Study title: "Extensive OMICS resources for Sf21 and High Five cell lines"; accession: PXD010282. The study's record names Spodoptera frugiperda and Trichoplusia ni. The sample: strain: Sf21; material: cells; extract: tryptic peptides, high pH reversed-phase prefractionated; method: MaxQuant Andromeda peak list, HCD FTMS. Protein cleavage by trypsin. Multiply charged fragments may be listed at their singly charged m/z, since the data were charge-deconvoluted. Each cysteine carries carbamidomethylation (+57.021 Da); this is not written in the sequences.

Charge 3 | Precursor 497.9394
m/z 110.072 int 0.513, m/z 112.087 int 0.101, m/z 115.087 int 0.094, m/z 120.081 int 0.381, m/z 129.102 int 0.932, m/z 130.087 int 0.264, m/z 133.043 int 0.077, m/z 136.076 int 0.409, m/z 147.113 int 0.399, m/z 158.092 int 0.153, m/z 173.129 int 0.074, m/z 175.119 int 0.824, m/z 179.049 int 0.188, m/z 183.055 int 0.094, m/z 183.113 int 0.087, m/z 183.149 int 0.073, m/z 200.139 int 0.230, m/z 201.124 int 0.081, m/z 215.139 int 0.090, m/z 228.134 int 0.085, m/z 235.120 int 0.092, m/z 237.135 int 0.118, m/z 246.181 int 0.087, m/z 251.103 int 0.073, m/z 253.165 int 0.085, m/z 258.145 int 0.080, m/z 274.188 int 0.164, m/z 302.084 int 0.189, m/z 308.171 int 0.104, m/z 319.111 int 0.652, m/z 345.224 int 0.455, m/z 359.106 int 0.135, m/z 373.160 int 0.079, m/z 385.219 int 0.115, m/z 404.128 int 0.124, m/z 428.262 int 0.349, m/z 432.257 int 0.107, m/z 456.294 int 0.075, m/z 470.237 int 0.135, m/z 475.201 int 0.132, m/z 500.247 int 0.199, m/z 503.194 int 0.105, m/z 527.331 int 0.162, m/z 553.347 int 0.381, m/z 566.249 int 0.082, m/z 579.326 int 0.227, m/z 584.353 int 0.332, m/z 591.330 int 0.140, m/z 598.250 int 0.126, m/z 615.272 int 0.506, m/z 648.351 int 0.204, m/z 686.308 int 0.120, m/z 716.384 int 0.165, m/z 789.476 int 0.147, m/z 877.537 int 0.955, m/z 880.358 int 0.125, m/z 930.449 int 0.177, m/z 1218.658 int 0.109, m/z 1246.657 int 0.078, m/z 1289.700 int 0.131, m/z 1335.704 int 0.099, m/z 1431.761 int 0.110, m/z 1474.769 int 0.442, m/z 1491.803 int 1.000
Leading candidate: RLDDDAPRPPLAR
Probability: 99%
Other contenders: -
PTMs: none; Elemental formula: C63H106N22O20; Explained intensity: 36%; Bond coverage: 9 of 12; From protein: Helicase domino (LOC118266794, A0A9R0F3K4); Neutral mass: 1490.796 Da; Order taken from the database: L2-D3, P7-R8, P10-L11
Marked peaks:
ion	m/z
imm R-NH3	112.09
y1-NH3	158.09
y1	175.12
b2-NH3	253.17
b3	385.22
y4	456.29
b8 2+	470.24
b4	500.25
y5	553.35
b5-NH3	598.25
b5	615.27
b6	686.31
y7-NH3	789.48
y8	877.54
a11	1218.66
b11	1246.66
y12	1335.70
precursor	1491.80